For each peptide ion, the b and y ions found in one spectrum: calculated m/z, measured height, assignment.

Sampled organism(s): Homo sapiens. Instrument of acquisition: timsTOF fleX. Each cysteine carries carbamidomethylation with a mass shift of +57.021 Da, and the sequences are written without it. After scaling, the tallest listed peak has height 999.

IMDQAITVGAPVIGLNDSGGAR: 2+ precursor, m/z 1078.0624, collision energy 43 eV
(562.258, 233) (y_6);
(846.406, 630) (y_9);
(872.455, 592) (b_8);
(929.476, 601) (b_9);
(959.490, 999) (y_10);
(1000.513, 941) (b_10);
(1058.559, 97) (y_11);
(1155.612, 407) (y_12)

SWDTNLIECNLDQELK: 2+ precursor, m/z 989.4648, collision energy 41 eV
(389.146, 845) (b_3);
(830.404, 192) (b_7);
(859.452, 423) (y_7);
(959.447, 461) (b_8);
(1019.483, 807) (y_8);
(1119.478, 615) (b_9);
(1148.525, 999) (y_9)

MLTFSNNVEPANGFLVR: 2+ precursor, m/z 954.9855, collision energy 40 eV
(776.441, 320) (y_7);
(873.494, 346) (y_8);
(907.434, 845) (b_8);
(1002.537, 128) (y_9);
(1036.477, 512) (b_9);
(1101.605, 141) (y_10);
(1204.567, 999) (b_11)

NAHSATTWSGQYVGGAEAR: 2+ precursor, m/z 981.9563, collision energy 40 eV
(683.311, 72) (b_7);
(869.390, 486) (b_8);
(950.469, 66) (y_9);
(956.422, 381) (b_9);
(1007.490, 999) (y_10);
(1013.444, 164) (b_10);
(1094.522, 453) (y_11);
(1141.502, 151) (b_11)

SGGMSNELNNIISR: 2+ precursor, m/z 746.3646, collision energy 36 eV
(890.367, 44) (b_9);
(958.532, 999) (y_8);
(1004.410, 135) (b_10);
(1072.575, 149) (y_9);
(1117.494, 238) (b_11);
(1159.607, 170) (y_10);
(1230.578, 151) (b_12)

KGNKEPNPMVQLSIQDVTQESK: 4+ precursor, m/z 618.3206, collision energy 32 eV
(557.304, 999) (b_5);
(592.294, 375) (y_5);
(612.314, 454) (b_11²⁺);
(768.400, 636) (b_7);
(768.914, 136) (b_14²⁺);
(803.411, 136) (y_14²⁺);
(934.448, 431) (y_8);
(996.493, 272) (b_9);
(1047.532, 318) (y_9);
(1054.544, 136) (b_19²⁺);
(1095.562, 431) (b_10);
(1134.564, 488) (y_10)

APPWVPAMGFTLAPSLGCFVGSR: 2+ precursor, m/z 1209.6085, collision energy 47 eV
(850.428, 177) (b_8);
(982.477, 983) (y_9);
(1054.518, 161) (b_10);
(1079.530, 628) (y_10);
(1150.567, 999) (y_11)

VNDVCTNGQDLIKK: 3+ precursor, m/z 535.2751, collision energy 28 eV
(752.875, 416) (y_13²⁺);
(801.483, 139) (y_7);
(860.357, 333) (b_8);
(915.526, 444) (y_8);
(988.415, 555) (b_9);
(1016.573, 999) (y_9);
(1176.604, 305) (y_10)